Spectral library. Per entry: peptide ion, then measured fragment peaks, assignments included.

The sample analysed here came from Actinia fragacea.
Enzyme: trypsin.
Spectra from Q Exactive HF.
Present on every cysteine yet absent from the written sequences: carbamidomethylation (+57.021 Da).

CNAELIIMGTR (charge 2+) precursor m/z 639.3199
MZ 101.071 INT 16,
MZ 102.055 INT 28 imm(E),
MZ 104.053 INT 15 imm(M),
MZ 110.071 INT 23,
MZ 120.080 INT 52,
MZ 129.102 INT 57,
MZ 132.101 INT 12,
MZ 133.042 INT 51 a_1,
MZ 133.060 INT 12,
MZ 136.075 INT 100,
MZ 143.117 INT 19,
MZ 147.112 INT 25,
MZ 159.091 INT 18,
MZ 171.112 INT 16,
MZ 173.091 INT 16,
MZ 173.127 INT 21,
MZ 175.118 INT 31 y_1,
MZ 179.048 INT 62,
MZ 181.096 INT 13,
MZ 184.071 INT 17,
MZ 186.123 INT 13,
MZ 187.107 INT 13,
MZ 197.128 INT 19,
MZ 201.086 INT 23,
MZ 201.122 INT 26,
MZ 205.097 INT 13,
MZ 211.143 INT 16,
MZ 212.102 INT 16,
MZ 226.154 INT 14,
MZ 230.058 INT 38,
MZ 231.112 INT 14,
MZ 233.091 INT 17,
MZ 243.133 INT 24,
MZ 244.092 INT 14,
MZ 258.053 INT 17 b_2-NH3,
MZ 261.087 INT 13,
MZ 263.138 INT 14,
MZ 275.080 INT 62 b_2,
MZ 278.112 INT 27,
MZ 279.132 INT 30,
MZ 292.131 INT 32,
MZ 294.074 INT 26,
MZ 314.170 INT 15 internal AEL,
MZ 324.100 INT 31,
MZ 329.090 INT 25 b_3-NH3,
MZ 330.180 INT 31,
MZ 333.186 INT 20 y_3,
MZ 338.180 INT 13,
MZ 346.117 INT 41 b_3,
MZ 430.137 INT 12,
MZ 458.131 INT 22 b_4-NH3,
MZ 464.226 INT 39 y_4,
MZ 475.158 INT 22 b_4,
MZ 560.274 INT 23,
MZ 577.309 INT 72 y_5,
MZ 688.365 INT 14,
MZ 690.393 INT 76 y_6,
MZ 728.332 INT 12,
MZ 803.476 INT 71 y_7,
MZ 895.488 INT 16,
MZ 932.518 INT 50 y_8,
MZ 973.504 INT 15,
MZ 974.513 INT 20,
MZ 1003.555 INT 70 y_9
Confidence in the match: confident, 99%

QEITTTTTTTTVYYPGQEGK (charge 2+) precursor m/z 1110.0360
MZ 101.071 INT 3 a_1,
MZ 140.047 INT 5,
MZ 175.118 INT 3,
MZ 185.091 INT 3,
MZ 204.086 INT 4,
MZ 204.133 INT 3 y_2,
MZ 230.113 INT 8 a_2,
MZ 240.097 INT 6 b_2-H2O,
MZ 258.107 INT 24 b_2,
MZ 266.078 INT 4,
MZ 283.139 INT 4 internal PGQ,
MZ 284.088 INT 3,
MZ 286.138 INT 3,
MZ 315.165 INT 3 y_3-H2O,
MZ 326.170 INT 4,
MZ 333.175 INT 5 y_3,
MZ 338.181 INT 4,
MZ 353.181 INT 5 b_3-H2O,
MZ 354.164 INT 4 b_3-NH3,
MZ 371.190 INT 13 b_3,
MZ 399.150 INT 5,
MZ 412.180 INT 6 internal PGQE,
MZ 437.201 INT 3,
MZ 454.225 INT 5 b_4-H2O,
MZ 455.212 INT 5 b_4-NH3,
MZ 472.239 INT 5 b_4,
MZ 498.218 INT 5,
MZ 518.255 INT 3 y_5,
MZ 520.239 INT 5,
MZ 537.266 INT 3,
MZ 538.249 INT 6,
MZ 555.275 INT 5 b_5-H2O,
MZ 566.290 INT 3,
MZ 571.271 INT 3,
MZ 597.296 INT 4 y_6-H2O,
MZ 615.306 INT 100 y_6,
MZ 621.287 INT 3,
MZ 638.310 INT 4,
MZ 639.295 INT 6,
MZ 656.321 INT 3 b_6-H2O,
MZ 668.337 INT 4,
MZ 739.357 INT 5,
MZ 740.340 INT 5,
MZ 757.369 INT 3 b_7-H2O,
MZ 760.359 INT 3 y_7-H2O,
MZ 778.369 INT 32 y_7,
MZ 801.309 INT 4,
MZ 803.387 INT 3,
MZ 840.408 INT 3,
MZ 841.393 INT 3,
MZ 941.430 INT 24 y_8,
MZ 1029.480 INT 3,
MZ 1040.500 INT 8 y_9,
MZ 1101.030 INT 8 p-H2O++,
MZ 1141.544 INT 11 y_10,
MZ 1242.598 INT 13 y_11,
MZ 1343.646 INT 11 y_12,
MZ 1423.680 INT 3 b_13-H2O,
MZ 1444.688 INT 14 y_13,
MZ 1545.740 INT 11 y_14,
MZ 1586.741 INT 3 b_14-H2O,
MZ 1646.782 INT 8 y_15,
MZ 1747.826 INT 6 y_16,
MZ 1848.870 INT 8 y_17
Confidence in the match: confident, 99%

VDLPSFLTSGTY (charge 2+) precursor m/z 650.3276
MZ 120.081 INT 15 imm(F),
MZ 131.081 INT 9 internal GT-CO,
MZ 136.075 INT 51 imm(Y),
MZ 157.097 INT 7 internal PS-CO,
MZ 159.076 INT 16 internal GT,
MZ 165.054 INT 43,
MZ 167.081 INT 14 internal PS-H2O,
MZ 169.097 INT 7,
MZ 182.080 INT 100 y_1,
MZ 185.091 INT 15 internal PS,
MZ 187.107 INT 17 a_2,
MZ 189.086 INT 10 internal TS,
MZ 200.102 INT 6,
MZ 201.122 INT 10 internal DL-CO,
MZ 211.143 INT 5 internal LP,
MZ 215.102 INT 54 b_2,
MZ 215.138 INT 6 internal LT,
MZ 218.112 INT 5,
MZ 228.097 INT 11 internal TSG-H2O,
MZ 229.117 INT 7 internal DL,
MZ 235.107 INT 5 internal SF,
MZ 246.107 INT 23 internal TSG,
MZ 261.159 INT 6 internal FL,
MZ 265.117 INT 25 y_2-H2O,
MZ 283.127 INT 39 y_2,
MZ 314.148 INT 26 internal PSF-H2O,
MZ 319.159 INT 6,
MZ 322.138 INT 26 y_3-H2O,
MZ 328.185 INT 16 b_3,
MZ 329.144 INT 12,
MZ 332.159 INT 38 internal PSF,
MZ 340.148 INT 9 y_3,
MZ 347.155 INT 21 internal TSGT,
MZ 349.186 INT 5,
MZ 383.169 INT 6,
MZ 395.190 INT 6,
MZ 409.169 INT 36 y_4-H2O,
MZ 417.247 INT 22,
MZ 427.180 INT 7 y_4,
MZ 431.227 INT 8,
MZ 442.227 INT 8,
MZ 445.242 INT 28 internal LPSF,
MZ 477.730 INT 11,
MZ 492.206 INT 8,
MZ 500.247 INT 7,
MZ 510.217 INT 26 y_5-H2O,
MZ 514.263 INT 8,
MZ 528.231 INT 17 y_5,
MZ 528.279 INT 17,
MZ 542.258 INT 11,
MZ 546.249 INT 9,
MZ 546.294 INT 12 internal PSFLT,
MZ 613.330 INT 7,
MZ 615.311 INT 8,
MZ 623.301 INT 12 y_6-H2O,
MZ 633.323 INT 6 internal PSFLTS,
MZ 641.318 INT 12,
MZ 659.337 INT 20 b_6,
MZ 672.327 INT 6,
MZ 772.420 INT 6 b_7,
MZ 773.372 INT 7,
MZ 857.396 INT 6 y_8-H2O,
MZ 954.451 INT 17 y_9-H2O,
MZ 972.464 INT 6 y_9
Confidence in the match: confident, 99%